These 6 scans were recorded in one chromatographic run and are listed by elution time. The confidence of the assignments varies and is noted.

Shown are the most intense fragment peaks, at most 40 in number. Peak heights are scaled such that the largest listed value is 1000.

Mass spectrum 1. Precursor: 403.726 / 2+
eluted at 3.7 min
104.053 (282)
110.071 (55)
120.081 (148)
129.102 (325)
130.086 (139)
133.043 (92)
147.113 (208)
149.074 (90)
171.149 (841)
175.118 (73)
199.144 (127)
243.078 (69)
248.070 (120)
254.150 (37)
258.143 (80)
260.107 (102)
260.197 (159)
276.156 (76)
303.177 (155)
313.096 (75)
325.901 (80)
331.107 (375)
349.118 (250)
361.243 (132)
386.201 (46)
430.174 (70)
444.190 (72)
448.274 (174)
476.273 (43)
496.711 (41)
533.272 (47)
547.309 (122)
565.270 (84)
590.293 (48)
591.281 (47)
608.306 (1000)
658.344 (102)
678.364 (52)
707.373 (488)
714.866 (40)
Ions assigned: 147.113 is y1 +K | 260.197 is y2 +L | 361.243 is y3 +T | 448.274 is y4 +S | 608.306 is y5 +C[Carbamidomethyl] | 707.373 is y6 +V | 199.144 is b2 +VV | 129.102 is y1-H2O | 130.086 is y1-NH3 | 590.293 is y5-H2O | 591.281 is y5-NH3 | 171.149 is a2 | 248.070 is int C[Carbamidomethyl]S | 260.107 is int VC[Carbamidomethyl] | 331.107 is int C[Carbamidomethyl]ST-H2O | 349.118 is int C[Carbamidomethyl]ST | 133.043 is Imm-C(cam)
Best hit: VVC[Carbamidomethyl]STLK [firm]
Elemental formula: C34H63N9O11S

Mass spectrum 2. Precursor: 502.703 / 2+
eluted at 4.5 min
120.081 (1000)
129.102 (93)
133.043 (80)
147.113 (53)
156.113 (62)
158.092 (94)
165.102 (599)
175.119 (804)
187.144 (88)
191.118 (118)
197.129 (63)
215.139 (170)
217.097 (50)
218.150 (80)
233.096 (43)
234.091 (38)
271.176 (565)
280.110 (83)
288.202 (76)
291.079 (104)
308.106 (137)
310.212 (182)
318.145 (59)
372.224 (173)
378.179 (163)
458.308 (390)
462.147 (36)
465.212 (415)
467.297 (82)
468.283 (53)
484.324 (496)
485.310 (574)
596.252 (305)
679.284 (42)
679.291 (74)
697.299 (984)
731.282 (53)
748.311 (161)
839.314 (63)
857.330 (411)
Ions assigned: 147.113 is y1 +K | 218.150 is y2 +A | 378.179 is y3 +C[Carbamidomethyl] | 465.212 is y4 +S | 596.252 is y5 +M | 697.299 is y6 +T | 857.330 is y7 +C[Carbamidomethyl] | 308.106 is b2 +FC[Carbamidomethyl] | 129.102 is y1-H2O | 679.291 is y6-H2O | 839.314 is y7-H2O | 280.110 is a2 | 233.096 is int TM | 120.081 is Imm-F | 133.043 is Imm-C(cam)
Best hit: FC[Carbamidomethyl]TMSC[Carbamidomethyl]AK [firm]
Elemental formula: C40H65N11O13S3

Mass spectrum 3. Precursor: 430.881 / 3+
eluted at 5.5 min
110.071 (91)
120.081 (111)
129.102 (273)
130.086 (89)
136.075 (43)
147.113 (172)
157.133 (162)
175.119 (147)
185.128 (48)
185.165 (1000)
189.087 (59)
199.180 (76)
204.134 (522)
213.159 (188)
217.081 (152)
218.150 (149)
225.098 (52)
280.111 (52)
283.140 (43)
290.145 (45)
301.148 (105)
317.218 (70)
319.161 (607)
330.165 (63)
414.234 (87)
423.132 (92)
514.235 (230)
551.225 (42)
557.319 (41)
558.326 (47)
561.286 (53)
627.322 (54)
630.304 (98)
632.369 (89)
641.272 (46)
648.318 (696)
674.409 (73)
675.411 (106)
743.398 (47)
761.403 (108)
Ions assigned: 175.119 is y1 +R | 290.145 is y2 +D | 514.235 is y4 +SH | 627.322 is y5 +I | 551.225 is b4 | 110.071 is Imm-H | 120.081 is Imm-F
Best hit: KC[Carbamidomethyl]FDLISHDR [good]
Elemental formula: C55H87N17O17S

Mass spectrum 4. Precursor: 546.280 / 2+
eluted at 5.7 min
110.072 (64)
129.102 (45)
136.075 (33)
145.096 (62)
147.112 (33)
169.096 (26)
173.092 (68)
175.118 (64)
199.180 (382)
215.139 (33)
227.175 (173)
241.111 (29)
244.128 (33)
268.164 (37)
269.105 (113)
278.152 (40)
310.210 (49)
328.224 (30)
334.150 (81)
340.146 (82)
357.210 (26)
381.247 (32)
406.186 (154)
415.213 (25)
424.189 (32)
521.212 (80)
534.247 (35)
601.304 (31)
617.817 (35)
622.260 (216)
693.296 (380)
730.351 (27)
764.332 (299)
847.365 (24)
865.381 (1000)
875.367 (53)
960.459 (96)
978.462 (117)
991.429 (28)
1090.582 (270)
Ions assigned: 175.118 is y1 +R | 406.186 is y3 +AC[Carbamidomethyl] | 521.212 is y4 +D | 622.260 is y5 +T | 693.296 is y6 +A | 764.332 is y7 +A | 865.381 is y8 +T | 978.462 is y9 +L | 227.175 is b2 +IL | 328.224 is b3 +T | 847.365 is y8-H2O | 424.189 is y8-H2O++ | 960.459 is y9-H2O | 310.210 is b3-H2O | 381.247 is b4-H2O | 199.180 is a2 | 145.096 is int TA-CO | 173.092 is int TA | 215.139 is int LT | 244.128 is int TAA | 357.210 is int LTAA
Best hit: ILTAATDAC[Carbamidomethyl]R [firm]
Elemental formula: C44H78N14O16S

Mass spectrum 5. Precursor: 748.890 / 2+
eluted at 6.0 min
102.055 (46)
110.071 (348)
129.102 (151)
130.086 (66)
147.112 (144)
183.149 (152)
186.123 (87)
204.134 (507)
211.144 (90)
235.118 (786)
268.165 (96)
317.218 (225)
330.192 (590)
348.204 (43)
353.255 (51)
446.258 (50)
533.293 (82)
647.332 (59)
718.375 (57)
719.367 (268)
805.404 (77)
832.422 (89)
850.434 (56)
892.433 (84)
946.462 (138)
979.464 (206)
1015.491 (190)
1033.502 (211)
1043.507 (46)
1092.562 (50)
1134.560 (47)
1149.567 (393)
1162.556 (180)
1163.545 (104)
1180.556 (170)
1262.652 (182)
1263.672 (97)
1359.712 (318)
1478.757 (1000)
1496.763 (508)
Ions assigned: 147.112 is y1 +K | 204.134 is y2 +G | 317.218 is y3 +I | 446.258 is y4 +E | 533.293 is y5 +S | 647.332 is y6 +N | 718.375 is y7 +A | 805.404 is y8 +S | 892.433 is y9 +S | 979.464 is y10 +S | 1092.562 is y11 +L | 1149.567 is y12 +G | 1262.652 is y13 +L | 1359.712 is y14 +P | 235.118 is b2 +HP | 348.204 is b3 +L | 850.434 is b9 | 1180.556 is b12 +NSE | 129.102 is y1-H2O | 130.086 is y1-NH3 | 186.123 is y2-H2O | 330.192 is b3-H2O | 832.422 is b9-H2O | 946.462 is b10-H2O | 1033.502 is b11-H2O | 1162.556 is b12-H2O | 1163.545 is b12-NH3 | 1496.763 is parent | 183.149 is int PL-CO | 211.144 is int PL | 268.165 is int PLG | 102.055 is Imm-E | 110.071 is Imm-H
Best hit: HPLGLSSSANSEIGK [firm]
Elemental formula: C63H105N19O23

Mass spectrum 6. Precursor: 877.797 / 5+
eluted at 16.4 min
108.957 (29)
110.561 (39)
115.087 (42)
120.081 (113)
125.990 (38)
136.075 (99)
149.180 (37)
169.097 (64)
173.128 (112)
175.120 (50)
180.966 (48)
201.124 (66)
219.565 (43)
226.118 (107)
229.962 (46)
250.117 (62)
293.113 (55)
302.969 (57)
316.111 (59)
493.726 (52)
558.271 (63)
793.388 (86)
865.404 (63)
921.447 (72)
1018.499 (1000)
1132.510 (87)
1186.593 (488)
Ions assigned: 175.120 is y1 +R | 793.388 is y7 | 921.447 is y9 +GA | 1018.499 is y10 +P | 1186.593 is y12 +PA | 201.124 is b2 +SL | 558.271 is b5 +LED | 173.128 is a2 | 169.097 is int PA | 226.118 is int PQ | 293.113 is int EY | 120.081 is Imm-F | 136.075 is Imm-Y
Best hit: SLLEDDDMGDLVDAEEYLVPQQGFFC[Carbamidomethyl]PDPAPGAGGMVHHR [tentative]

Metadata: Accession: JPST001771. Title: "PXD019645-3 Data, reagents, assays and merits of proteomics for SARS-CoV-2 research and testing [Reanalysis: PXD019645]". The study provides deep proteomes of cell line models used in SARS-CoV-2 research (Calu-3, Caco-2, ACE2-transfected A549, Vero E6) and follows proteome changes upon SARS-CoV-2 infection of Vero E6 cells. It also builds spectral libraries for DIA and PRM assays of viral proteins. Cell lysates digested, peptides fractionated into many fractions (possibly stable isotope labelled), analysed by LC-MS/MS on an Orbitrap Fusion Lumos; reanalysed with MaxQuant. Conditions of this sample: material: cells. Digestion protease: trypsin. Instrument for these spectra: Orbitrap Fusion Lumos.